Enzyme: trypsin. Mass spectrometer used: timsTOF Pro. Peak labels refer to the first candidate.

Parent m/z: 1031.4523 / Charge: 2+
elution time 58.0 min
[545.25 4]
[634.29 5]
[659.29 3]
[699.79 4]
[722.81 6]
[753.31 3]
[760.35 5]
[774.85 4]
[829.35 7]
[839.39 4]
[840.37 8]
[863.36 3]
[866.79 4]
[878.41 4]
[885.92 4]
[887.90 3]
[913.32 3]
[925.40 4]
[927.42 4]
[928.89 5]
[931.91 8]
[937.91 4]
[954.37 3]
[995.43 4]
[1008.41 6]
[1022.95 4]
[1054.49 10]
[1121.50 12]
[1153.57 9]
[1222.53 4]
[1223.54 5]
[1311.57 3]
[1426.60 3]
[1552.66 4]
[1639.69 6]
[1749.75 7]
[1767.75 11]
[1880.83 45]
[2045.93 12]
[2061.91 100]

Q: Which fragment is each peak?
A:
2061.91 → precursor
1880.83 → b17
1121.50 → b10
1767.75 → b16
1054.49 → y9
1153.57 → y10
931.91 → b17-H2O(2+)
840.37 → y7
1749.75 → b16-H2O
1639.69 → b15
1008.41 → b9
634.29 → b6
1223.54 → b11+i
1222.53 → b11
1022.95 → precursor-NH3(2+)
1552.66 → b14

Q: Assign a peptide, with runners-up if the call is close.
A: GFESGRC[+57.0215]DVLTSDQSQLY
Probability correct: 0.99